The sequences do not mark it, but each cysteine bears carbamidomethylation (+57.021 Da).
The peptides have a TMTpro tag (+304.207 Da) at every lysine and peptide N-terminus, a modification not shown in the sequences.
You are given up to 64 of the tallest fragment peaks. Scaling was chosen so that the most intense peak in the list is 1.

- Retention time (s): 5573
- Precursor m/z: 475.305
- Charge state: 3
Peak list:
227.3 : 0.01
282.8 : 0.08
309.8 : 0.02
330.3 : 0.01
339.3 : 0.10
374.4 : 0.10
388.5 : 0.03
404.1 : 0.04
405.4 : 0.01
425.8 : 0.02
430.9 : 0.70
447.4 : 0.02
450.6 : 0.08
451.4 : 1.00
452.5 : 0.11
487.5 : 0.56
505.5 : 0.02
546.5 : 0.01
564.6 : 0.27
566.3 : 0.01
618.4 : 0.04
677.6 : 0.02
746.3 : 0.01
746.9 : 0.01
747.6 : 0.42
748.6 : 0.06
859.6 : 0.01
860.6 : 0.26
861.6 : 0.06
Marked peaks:
282.8 y2²⁺
339.3 y3²⁺
374.4 b4²⁺
404.1 y4²⁺
430.9 b5²⁺
451.4 y1
452.5 y1+i
487.5 b6²⁺
564.6 y2
618.4 b3
747.6 b4
748.6 b4+i
860.6 b5
861.6 b5+i
Possible identities:
1. EALELLK (85%)
2. anything else (15%)
Modified residues: only the fixed ones
Molecular formula: C53[13C]14H116N10[15N]4O18
Calculated mass: 1422.8943 Da
Bonds covered: 4 of 6
Precursor neutral mass: 1422.893 Da
Order taken from the database: E1-L3

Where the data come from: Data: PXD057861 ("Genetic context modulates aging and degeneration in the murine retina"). organism=Mus musculus. Digestion enzyme: trypsin. MS/MS on Orbitrap Eclipse, fragmentation by CID. Fragment m/z values are accurate only to about 0.5.